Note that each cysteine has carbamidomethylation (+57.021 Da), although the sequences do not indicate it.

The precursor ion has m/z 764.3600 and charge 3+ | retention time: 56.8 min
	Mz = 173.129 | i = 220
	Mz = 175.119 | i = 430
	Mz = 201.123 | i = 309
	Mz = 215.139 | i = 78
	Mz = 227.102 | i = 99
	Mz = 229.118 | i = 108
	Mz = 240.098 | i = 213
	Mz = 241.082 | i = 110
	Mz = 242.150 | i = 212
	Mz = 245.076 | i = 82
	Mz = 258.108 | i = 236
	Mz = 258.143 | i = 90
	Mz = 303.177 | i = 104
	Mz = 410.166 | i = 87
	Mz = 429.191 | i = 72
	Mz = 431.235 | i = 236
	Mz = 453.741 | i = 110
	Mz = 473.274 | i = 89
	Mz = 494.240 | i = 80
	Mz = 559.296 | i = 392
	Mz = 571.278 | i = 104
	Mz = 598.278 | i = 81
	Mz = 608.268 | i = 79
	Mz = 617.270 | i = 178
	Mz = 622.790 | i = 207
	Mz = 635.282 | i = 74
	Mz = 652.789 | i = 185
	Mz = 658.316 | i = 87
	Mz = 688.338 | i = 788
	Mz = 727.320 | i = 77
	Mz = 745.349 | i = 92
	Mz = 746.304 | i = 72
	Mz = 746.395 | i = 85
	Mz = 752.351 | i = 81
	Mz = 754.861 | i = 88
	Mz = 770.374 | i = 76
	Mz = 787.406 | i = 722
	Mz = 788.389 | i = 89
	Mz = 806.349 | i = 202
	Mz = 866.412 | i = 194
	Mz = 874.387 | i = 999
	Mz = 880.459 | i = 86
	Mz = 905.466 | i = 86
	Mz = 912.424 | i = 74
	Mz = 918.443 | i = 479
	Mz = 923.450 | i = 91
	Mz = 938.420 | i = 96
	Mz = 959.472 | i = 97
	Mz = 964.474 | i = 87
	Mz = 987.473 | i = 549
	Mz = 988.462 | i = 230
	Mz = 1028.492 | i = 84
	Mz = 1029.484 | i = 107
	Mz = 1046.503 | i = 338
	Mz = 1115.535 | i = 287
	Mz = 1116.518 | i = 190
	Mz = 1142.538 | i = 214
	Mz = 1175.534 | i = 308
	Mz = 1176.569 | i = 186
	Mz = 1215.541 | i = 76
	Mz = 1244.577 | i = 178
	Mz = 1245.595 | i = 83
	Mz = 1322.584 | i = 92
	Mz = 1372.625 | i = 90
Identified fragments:
m/z 175.119: y1
m/z 303.177: y2
m/z 431.235: y3
m/z 559.296: y4
m/z 688.338: y5
m/z 787.406: y6
m/z 918.443: y7
m/z 1046.503: y8
m/z 1175.534: y9
m/z 571.278: b5
m/z 658.316: b6
m/z 745.349: b7
m/z 874.387: b8
m/z 987.473: b9
m/z 494.240: b9++
m/z 1115.535: b10
m/z 1244.577: b11
m/z 622.790: b11++
m/z 1372.625: b12
m/z 752.351: b13++
m/z 770.374: y6-NH3
m/z 1028.492: y8-H2O
m/z 1029.484: y8-NH3
m/z 429.191: b8-NH3++
m/z 959.472: a9
m/z 201.123: int. LD-CO
m/z 229.118: int. LD
m/z 240.098: int. QE-H2O
m/z 242.150: int. LQ
m/z 258.108: int. QE
Putative peptide: RLDGESSELQEQMVEQQQR via the M+1 peak (90%)
Monoisotopic mass: 2289.0655 Da | Matched intensity: 67% | Organism: Homo sapiens | Precursor neutral mass: 2290.058 Da (M+1 peak) | Residues the ladder does not order: R1-E5

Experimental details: Sample organism: Homo sapiens. Conditions of this sample: material: cultured cells; medium: RPMI 1640 with 10% fetal calf serum. Digested with trypsin. Fragmentation method: HCD.